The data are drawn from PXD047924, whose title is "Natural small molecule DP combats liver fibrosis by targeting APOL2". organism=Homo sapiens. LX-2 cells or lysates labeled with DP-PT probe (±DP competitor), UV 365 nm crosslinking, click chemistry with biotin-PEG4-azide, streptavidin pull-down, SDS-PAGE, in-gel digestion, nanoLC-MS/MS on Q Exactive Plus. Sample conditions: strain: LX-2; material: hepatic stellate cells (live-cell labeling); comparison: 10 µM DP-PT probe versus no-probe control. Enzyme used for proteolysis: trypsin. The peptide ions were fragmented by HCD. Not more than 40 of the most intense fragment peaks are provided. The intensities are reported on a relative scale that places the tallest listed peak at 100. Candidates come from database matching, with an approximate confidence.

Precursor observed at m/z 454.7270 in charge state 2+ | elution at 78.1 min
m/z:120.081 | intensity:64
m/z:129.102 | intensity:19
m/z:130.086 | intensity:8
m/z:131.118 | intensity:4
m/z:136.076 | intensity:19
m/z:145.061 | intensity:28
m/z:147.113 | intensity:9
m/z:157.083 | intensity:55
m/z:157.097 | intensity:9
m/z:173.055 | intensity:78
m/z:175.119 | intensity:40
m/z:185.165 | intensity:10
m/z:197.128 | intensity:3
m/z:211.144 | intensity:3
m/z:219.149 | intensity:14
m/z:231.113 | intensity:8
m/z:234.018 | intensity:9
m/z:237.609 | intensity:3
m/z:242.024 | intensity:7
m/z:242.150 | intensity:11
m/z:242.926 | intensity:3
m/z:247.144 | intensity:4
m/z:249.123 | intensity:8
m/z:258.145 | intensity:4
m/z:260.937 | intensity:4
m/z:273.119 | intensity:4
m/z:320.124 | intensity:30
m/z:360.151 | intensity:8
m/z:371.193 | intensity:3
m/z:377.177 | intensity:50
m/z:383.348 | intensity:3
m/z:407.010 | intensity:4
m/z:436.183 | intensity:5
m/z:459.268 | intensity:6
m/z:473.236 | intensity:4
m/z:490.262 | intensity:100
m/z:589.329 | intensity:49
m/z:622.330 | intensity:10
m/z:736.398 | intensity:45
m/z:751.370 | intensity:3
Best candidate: (carb)-EFVISDR
Probability: 0.90
Modifications: carbamylation on the N-terminus
Formula: C39H61N11O14
Organism: Homo sapiens
Observed mass: 907.439 Da
Stretches of unproven order: S5-D6
Ion assignments: 490.262 (y4), 173.055 (b1), 120.081 (immonium F), 377.177 (y3), 589.329 (y5), 736.398 (y6), 175.119 (y1), 320.124 (b2), 145.061 (a1), 219.149 (int(FV-28)), 360.151 (y3-17), 273.119 (y2-17), 473.236 (y4-17), 247.144 (int(FV))